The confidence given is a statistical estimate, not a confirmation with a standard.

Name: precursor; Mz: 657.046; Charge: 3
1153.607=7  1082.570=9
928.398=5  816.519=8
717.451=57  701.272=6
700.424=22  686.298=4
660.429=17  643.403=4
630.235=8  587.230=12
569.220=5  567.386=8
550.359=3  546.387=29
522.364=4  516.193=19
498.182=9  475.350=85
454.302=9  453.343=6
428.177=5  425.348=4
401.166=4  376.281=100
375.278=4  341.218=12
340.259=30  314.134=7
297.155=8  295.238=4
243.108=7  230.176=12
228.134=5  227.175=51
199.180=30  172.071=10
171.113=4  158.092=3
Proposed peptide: ILLINPTDSDAVGNAVK[+229.1629], probability 0.99
Share of listed intensity explained: 89%; Backbone bonds with an ion: 11 of 16; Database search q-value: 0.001; Protein match: Ribose import binding protein RbsB (rbsB, P02925); Residues: 85-101; Protein's organism: Escherichia coli; Neutral mass: 1968.116 Da; Stretches of unproven order: P6-D10
Assignments: 376.28 is y1, 475.35 is y2, 717.45 is y5, 227.18 is b2, 340.26 is b3, 199.18 is a2, 546.39 is y3, 700.42 is y5-NH3, 516.19 is int(PTDSD), 660.43 is y4, 341.22 is int(LIN), 587.23 is int(PTDSDA), 172.07 is int(GN), 1082.57 is b10, 454.30 is int(LLIN), 567.39 is b5, 816.52 is y6, 1153.61 is b11, 314.13 is int(PTD), 243.11 is int(GNA), 453.34 is b4, 428.18 is int(NPTD), 228.13 is int(IN), 425.35 is a4, 171.11 is int(AV), 401.17 is int(PTDS), 643.40 is y4-NH3, 550.36 is b5-NH3

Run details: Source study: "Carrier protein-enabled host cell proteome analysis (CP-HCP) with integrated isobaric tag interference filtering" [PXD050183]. In terms of species, the sample is from Escherichia coli. Sample conditions: strain: DH5-alpha; material: cell lysate digest; medium: LB broth. Protease: trypsin. Mass spectrometer Orbitrap Fusion, fragmentation HCD.